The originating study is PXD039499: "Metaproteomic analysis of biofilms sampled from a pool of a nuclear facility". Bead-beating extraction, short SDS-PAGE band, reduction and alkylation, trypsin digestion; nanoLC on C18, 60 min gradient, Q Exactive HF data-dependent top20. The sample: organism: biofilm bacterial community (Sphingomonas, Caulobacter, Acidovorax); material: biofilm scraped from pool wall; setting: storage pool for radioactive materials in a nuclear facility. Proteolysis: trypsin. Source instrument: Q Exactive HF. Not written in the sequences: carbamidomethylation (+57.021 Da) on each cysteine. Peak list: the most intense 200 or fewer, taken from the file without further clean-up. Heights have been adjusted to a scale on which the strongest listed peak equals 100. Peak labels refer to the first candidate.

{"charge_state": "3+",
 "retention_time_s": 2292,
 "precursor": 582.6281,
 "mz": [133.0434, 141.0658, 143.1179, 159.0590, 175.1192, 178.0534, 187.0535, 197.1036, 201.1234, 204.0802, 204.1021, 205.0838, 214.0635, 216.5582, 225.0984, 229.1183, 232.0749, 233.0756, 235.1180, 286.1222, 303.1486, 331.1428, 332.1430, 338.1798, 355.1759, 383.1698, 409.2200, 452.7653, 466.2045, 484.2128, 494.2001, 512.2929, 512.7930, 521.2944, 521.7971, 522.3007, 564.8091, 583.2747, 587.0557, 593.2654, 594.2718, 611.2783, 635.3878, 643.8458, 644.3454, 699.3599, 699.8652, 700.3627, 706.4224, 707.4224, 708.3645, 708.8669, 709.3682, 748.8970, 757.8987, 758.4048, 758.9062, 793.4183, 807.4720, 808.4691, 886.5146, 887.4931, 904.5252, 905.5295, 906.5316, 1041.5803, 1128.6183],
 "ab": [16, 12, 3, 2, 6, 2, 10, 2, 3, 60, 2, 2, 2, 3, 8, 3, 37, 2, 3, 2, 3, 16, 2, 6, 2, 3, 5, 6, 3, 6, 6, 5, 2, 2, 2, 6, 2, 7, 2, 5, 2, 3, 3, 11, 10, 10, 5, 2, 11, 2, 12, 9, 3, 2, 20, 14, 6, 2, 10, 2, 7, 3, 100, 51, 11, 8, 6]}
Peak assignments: y1 +R = 175.1192, y3 +FS = 409.2200, y4 +I = 522.3007, y5 +L = 635.3878, y6 +A = 706.4224, y7 +T = 807.4720, y8 +P = 904.5252, y8^2 = 452.7653, y9 +H = 1041.5803, y9^2 = 521.2944, y10 +S = 1128.6183, y10^2 = 564.8091, y12^2 +SA = 643.8458, y13^2 +E = 708.3645, y14^2 +V = 757.8987, y15^2 +A = 793.4183, b2 +CA = 232.0749, b3 +V = 331.1428, y8-H2O = 886.5146, y8-NH3 = 887.4931, y9-H2O^2 = 512.2929, y13-H2O^2 = 699.3599, y14-H2O^2 = 748.8970, b2-H2O = 214.0635, a1 = 133.0434, a2 = 204.0802, a3 = 303.1486, internal SH-CO = 197.1036, internal VE-CO = 201.1234, internal SH = 225.0984, internal VE = 229.1183, internal HP = 235.1180, internal SASH = 383.1698, a2 iso1 = 205.0838, b2 iso1 = 233.0756, b3 iso1 = 332.1430, y9-H2O^2 iso1 = 512.7930, y9^2 iso1 = 521.7971, y12^2 iso1 = 644.3454, y13-H2O^2 iso1 = 699.8652, y13-H2O^2 iso2 = 700.3627, y6 iso1 = 707.4224, y13^2 iso1 = 708.8669, y13^2 iso2 = 709.3682, y14^2 iso1 = 758.4048, y14^2 iso2 = 758.9062, y7 iso1 = 808.4691, y8 iso1 = 905.5295, y8 iso2 = 906.5316
Leading candidate: CAVESASHPTALIFSR
Certainty: very strong, 99%
Elemental formula: C75H120N22O24S
Calculated monoisotopic mass: 1744.8567 Da
Mass error: +3.3 ppm
Cleavages seen: 13 of 15
Observed mass: 1744.862 Da
Residues whose order the peaks leave open: S5-A6, F14-S15